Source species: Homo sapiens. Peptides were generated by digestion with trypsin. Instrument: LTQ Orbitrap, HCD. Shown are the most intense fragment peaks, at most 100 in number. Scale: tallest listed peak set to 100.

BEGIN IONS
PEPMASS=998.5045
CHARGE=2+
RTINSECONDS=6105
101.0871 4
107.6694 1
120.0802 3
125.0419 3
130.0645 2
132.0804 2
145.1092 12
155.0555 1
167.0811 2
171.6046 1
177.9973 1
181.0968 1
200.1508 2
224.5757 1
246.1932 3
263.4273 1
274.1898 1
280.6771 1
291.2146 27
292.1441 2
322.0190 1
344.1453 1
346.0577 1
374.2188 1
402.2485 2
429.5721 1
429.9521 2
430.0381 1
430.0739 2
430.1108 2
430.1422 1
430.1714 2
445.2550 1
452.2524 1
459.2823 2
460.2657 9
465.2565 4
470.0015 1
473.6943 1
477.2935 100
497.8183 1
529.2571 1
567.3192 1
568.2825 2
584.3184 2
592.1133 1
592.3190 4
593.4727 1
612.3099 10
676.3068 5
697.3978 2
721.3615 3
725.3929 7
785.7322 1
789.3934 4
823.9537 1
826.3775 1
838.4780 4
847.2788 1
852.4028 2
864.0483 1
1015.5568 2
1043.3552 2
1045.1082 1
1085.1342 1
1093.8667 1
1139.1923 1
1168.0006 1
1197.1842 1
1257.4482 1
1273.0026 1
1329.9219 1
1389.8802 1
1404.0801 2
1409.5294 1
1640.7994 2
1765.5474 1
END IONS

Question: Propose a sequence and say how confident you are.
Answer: (itraq4)-M(ox)GPTELLIEMEDWK(itraq4)
Reliability: 99%
Other candidates: none

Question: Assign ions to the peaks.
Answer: 291.2146 y1, 477.2935 y2, 592.3190 y3, 721.3615 y4, 852.4028 y5, 292.1441 b1, 676.3068 b5, 789.3934 b6, 1015.5568 b8, 274.1898 y1-NH3, 459.2823 y2-H2O, 460.2657 y2-NH3, 529.2571 b4-H2O, 612.3099 b5-CH4SO, 725.3929 b6-CH4SO, 838.4780 b7-CH4SO, 145.1092 tag ion

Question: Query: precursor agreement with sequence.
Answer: The calculated m/z equals 998.5041; accordingly, the error equals +0.4 ppm.

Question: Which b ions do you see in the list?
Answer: b1, b5, b6 and b8.

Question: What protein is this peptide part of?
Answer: Fibrinogen beta chain (FGB, P02675), residues 335 to 348.

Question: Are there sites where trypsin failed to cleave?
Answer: Missed sites: 0.